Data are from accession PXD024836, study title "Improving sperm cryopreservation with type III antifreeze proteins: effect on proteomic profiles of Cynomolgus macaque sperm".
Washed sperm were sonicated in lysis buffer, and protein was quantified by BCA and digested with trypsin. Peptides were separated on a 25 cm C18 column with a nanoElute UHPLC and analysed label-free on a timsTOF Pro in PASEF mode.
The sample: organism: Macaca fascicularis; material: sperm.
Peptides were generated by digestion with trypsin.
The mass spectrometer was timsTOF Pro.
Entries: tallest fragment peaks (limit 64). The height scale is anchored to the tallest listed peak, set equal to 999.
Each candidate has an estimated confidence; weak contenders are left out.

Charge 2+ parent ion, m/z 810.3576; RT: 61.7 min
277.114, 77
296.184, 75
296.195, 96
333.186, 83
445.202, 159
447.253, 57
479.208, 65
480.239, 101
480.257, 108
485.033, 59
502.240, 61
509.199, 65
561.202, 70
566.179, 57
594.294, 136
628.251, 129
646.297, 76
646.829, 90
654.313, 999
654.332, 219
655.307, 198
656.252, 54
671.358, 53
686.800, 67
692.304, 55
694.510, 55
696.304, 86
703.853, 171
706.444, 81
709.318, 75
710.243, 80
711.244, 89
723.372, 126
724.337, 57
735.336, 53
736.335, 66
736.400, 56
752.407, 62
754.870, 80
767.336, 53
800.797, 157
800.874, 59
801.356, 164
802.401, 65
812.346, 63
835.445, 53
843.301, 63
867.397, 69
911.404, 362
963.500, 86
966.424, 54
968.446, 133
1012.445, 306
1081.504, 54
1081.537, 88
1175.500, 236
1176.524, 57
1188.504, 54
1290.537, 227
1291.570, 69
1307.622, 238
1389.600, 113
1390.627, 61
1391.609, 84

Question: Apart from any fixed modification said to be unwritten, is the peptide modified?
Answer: No modifications to list.

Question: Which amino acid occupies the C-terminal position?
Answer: Lysine, i.e. K.

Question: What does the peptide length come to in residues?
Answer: Length: 13 residues.

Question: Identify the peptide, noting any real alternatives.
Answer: VMVDYTGMENFWK (confidence 99%)

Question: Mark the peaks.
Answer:
333.186  y2
480.257  y3
594.294  y4
911.404  y7
1012.445  y8
1175.500  y9
1290.537  y10
1389.600  y11
445.202  b4
709.318  b6
686.800  y11-NH3^2
801.356  precursor-H2O^2
479.208  int VDYT
509.199  int MVDY

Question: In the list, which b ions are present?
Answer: b4 and b6.